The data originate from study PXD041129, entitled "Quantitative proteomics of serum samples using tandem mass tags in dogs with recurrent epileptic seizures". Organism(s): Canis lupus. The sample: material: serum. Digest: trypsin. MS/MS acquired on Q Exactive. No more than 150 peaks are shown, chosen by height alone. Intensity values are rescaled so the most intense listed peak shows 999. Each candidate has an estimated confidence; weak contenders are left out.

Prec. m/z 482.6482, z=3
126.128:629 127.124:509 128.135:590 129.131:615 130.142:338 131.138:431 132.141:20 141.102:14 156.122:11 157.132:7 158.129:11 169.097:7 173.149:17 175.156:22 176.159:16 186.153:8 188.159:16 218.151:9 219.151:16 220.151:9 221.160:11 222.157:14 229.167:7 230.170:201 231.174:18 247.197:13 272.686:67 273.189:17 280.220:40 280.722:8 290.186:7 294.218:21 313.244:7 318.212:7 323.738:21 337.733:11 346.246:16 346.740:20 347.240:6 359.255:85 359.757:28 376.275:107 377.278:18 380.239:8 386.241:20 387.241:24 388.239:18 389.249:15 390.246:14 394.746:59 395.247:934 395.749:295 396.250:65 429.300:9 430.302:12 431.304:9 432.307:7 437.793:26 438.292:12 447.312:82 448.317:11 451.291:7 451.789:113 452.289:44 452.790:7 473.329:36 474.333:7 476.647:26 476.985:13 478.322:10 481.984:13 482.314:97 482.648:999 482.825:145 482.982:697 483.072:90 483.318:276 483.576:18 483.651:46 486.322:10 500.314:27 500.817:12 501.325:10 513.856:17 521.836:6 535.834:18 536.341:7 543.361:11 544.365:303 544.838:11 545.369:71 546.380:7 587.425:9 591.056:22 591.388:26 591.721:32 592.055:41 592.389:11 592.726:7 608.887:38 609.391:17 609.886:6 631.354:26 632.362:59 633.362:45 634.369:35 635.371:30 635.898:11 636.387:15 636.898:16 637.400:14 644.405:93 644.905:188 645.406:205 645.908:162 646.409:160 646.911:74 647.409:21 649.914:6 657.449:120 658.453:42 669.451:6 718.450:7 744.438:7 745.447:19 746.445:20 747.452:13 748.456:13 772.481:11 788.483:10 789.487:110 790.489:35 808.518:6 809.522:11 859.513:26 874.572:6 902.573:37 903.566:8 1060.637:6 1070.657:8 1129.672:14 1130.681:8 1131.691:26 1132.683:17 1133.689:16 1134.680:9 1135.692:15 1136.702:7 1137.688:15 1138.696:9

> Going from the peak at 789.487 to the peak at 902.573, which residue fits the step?
The gap amounts to 113.086; the matching residue is leucine or isoleucine (L/I) at residue mass 113.084.

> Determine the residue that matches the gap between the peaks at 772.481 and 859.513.
Gap 87.032: serine (S), residue mass 87.032.

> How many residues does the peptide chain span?
Its length is 7 residues.

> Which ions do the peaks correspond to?
y1 = 376.275, y2 = 447.312, y3 = 544.365, y3^2 = 272.686, y4 = 657.449, y5 = 772.481, y6 = 859.513, b1 = 587.425, b1^2 = 294.218, b2^2 = 337.733, b3 = 789.487, b3^2 = 395.247, b4 = 902.573, b4^2 = 451.789, b5^2 = 500.314, b6 = 1070.657, b6^2 = 535.834, y2-H2O = 429.300, b3-H2O^2 = 386.241, a4 = 874.572, precursor-H2O^3 = 476.647, precursor^3 = 482.648, PA-CO internal = 141.102, PA internal = 169.097, tag ion = 230.170, tag reporter = 126.128, tag reporter = 127.124, tag reporter = 128.135, tag reporter = 129.131, tag reporter = 130.142, tag reporter = 131.138, tag reporter isotope = 132.141, tag ion isotope = 231.174, y3^2 isotope = 273.189, y1 isotope = 377.278, b3^2 isotope = 395.749, b3^2 2nd isotope = 396.250, y2 isotope = 448.317, b4^2 isotope = 452.289, b4^2 2nd isotope = 452.790, precursor-H2O^3 isotope = 476.985, precursor^3 isotope = 482.982, precursor^3 2nd isotope = 483.318, precursor^3 3rd isotope = 483.651, b5^2 isotope = 500.817, b6^2 isotope = 536.341, y3 isotope = 545.369, y4 isotope = 658.453, b3 isotope = 790.489

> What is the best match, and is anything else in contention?
(+229.16)-K(+229.16)SDIPAK(+229.16) - 99%

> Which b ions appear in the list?
b1, b2, b3, b4, b5 and b6.

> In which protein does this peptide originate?
Apolipoprotein C-I (APOC1, P56595), residues 61 to 67; number of other genes with the same peptide: 1.

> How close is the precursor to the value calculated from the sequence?
m/z calculated: 482.6480. Resulting error: +0.4 ppm.

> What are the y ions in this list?
y1, y2, y3, y4, y5 and y6.